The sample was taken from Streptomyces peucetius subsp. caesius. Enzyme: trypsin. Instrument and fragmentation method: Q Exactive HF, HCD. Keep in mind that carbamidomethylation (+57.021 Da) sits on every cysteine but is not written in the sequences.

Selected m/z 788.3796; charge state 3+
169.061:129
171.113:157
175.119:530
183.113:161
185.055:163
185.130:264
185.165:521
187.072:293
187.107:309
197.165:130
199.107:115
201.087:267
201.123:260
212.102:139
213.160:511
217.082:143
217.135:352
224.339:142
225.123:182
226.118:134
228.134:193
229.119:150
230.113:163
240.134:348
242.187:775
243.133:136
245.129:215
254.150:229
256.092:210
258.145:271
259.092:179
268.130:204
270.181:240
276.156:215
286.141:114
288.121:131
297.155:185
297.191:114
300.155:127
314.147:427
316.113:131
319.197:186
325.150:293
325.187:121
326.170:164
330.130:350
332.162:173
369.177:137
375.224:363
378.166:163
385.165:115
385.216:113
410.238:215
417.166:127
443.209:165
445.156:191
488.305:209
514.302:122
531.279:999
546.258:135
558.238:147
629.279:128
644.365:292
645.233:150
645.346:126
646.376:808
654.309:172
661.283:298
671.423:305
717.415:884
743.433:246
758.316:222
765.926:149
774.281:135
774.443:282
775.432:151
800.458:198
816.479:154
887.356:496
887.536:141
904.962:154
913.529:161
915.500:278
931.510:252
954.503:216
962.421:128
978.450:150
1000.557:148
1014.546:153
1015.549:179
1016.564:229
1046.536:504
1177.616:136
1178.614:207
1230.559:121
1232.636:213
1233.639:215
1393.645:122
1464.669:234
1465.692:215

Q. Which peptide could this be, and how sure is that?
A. IAEEDAEEPFSVDDVAGTIVEK
Confidence: very high, 99%

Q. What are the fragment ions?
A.
ion	m/z
b2	185.130
internal AGT-H2O	212.102
internal VAG	228.134
internal AGT	230.113
y2-H2O	258.145
y2	276.156
internal DVA	286.141
internal PFS-H2O	314.147
internal EDA	316.113
internal AEE	330.130
internal PFS	332.162
y3	375.224
b4	443.209
internal AEED	445.156
y4	488.305
internal PFSVD	546.258
b5	558.238
b6	629.279
y6	646.376
internal PFSVDD	661.283
y7	717.415
b7	758.316
y8	816.479
b8	887.356
y9	931.510
y10	1046.536
y12	1232.636
y12+i	1233.639

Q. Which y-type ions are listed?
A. y2, y3, y4, y6, y7, y8, y9, y10 and y12.

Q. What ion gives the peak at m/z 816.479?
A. What appears at m/z 816.479 is y8, namely the last 8 residues (VAGTIVEK), charge 1+.